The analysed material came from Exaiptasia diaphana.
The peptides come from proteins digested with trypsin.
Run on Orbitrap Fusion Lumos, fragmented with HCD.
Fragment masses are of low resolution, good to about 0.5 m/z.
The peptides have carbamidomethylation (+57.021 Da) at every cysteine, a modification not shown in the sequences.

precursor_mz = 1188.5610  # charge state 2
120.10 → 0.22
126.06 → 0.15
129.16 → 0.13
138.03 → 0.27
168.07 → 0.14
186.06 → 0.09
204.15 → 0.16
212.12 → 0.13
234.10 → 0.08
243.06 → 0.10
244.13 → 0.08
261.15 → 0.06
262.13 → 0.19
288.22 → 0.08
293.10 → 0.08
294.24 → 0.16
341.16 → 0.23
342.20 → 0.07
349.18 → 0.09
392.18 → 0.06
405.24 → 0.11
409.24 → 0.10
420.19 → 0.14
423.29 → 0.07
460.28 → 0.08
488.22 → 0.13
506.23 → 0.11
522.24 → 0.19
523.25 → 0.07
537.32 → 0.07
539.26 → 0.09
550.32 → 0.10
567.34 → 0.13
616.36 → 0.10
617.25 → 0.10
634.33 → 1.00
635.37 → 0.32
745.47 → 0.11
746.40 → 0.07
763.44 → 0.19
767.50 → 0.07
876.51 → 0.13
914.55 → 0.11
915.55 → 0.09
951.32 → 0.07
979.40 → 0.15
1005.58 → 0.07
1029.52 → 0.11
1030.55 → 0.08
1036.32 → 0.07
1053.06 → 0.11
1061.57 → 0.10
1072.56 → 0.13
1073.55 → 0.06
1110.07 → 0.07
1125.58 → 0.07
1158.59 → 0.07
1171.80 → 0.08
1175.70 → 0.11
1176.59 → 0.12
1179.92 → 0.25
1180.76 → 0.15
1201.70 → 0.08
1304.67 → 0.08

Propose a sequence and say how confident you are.
* ASFNFFDKDENGKLEPNEFK (0.99)

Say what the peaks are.
634.33 [y(5)]; 635.37 [y(5) iso1]; 1179.92 [p-H2O 2+]; 120.10 [immonium F]; 763.44 [y(6)]; 294.24 [y(2)]; 420.19 [b(4)]; 567.34 [b(5)]; 1072.56 [b(9)]; 129.16 [y(1)-H2O]; 876.51 [y(7)]; 1175.70 [y(10)]; 745.47 [y(6)-H2O]; 405.24 [y(3)-H2O]; 1061.57 [y(9)]; 616.36 [y(5)-H2O]; 550.32 [b(5)-NH3]; 539.26 [a(5)]; 288.22 [b(3)-H2O]; 1201.70 [b(10)]; 1304.67 [y(11)]; 1158.59 [y(10)-NH3]; 423.29 [y(3)]; 1036.32 [y(17) 2+]; 537.32 [y(4)]; 392.18 [a(4)]; 1073.55 [b(9) iso1]

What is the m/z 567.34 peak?
m/z 567.34 is assigned as b(5), that is, the first 5 residues (ASFNF), charge 1+.

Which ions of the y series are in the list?
y2, y3, y4, y5, y6, y7, y9, y10, y11 and y17.

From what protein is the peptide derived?
Uncharacterized protein (A0A913WUE9), residues 742 to 761.